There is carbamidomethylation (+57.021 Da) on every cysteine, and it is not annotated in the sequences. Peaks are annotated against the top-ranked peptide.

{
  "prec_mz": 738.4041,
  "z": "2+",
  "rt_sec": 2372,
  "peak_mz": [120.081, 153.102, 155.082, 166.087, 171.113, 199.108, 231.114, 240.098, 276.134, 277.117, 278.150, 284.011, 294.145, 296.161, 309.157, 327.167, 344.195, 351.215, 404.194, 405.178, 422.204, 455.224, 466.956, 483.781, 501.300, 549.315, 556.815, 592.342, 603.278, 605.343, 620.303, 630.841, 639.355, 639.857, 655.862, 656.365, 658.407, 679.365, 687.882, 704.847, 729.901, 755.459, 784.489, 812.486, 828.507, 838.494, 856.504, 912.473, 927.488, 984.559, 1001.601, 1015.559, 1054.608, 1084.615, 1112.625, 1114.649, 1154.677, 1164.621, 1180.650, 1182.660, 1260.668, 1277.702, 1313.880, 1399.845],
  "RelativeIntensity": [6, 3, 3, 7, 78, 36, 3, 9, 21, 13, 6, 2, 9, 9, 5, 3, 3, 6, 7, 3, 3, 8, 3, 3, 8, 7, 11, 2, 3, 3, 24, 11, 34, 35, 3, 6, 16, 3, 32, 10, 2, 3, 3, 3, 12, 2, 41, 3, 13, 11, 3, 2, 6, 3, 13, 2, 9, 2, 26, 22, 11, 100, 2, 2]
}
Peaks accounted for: 1277.702 is y11, 171.113 is a2, 856.504 is b8, 199.108 is b2, 639.857 is y11++ iso1, 639.355 is y11++, 687.882 is y12++, 1180.650 is y10, 620.303 is y5, 1182.660 is b11, 276.134 is y2-H2O, 658.407 is int. PPRPPL, 277.117 is y2-NH3, 927.488 is y8, 828.507 is a8, 630.841 is y11-NH3++, 1260.668 is y11-NH3, 294.145 is y2, 1154.677 is a11, 296.161 is b3, 455.224 is int. PTQQ, 166.087 is y1, 404.194 is y3-H2O, 549.315 is b5, 1054.608 is b10, 351.215 is int. PPR, 120.081 is imm. F, 278.150 is b3-H2O, 309.157 is int. PTQ-H2O, 655.862 is b12++, 405.178 is y3-NH3, 603.278 is y5-NH3, 327.167 is int. PTQ, 679.365 is y12-NH3++, 422.204 is y3, 838.494 is b8-H2O
Candidate peptides:
1. TPPPRPPLPTQQF (0.99)
Precursor mass error: +0.3 ppm
Intensity explained: 83%
Bonds covered: 8 of 12
Measured neutral mass: 1474.794 Da

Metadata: In terms of species, the sample is from Homo sapiens. The fragmentation method was HCD.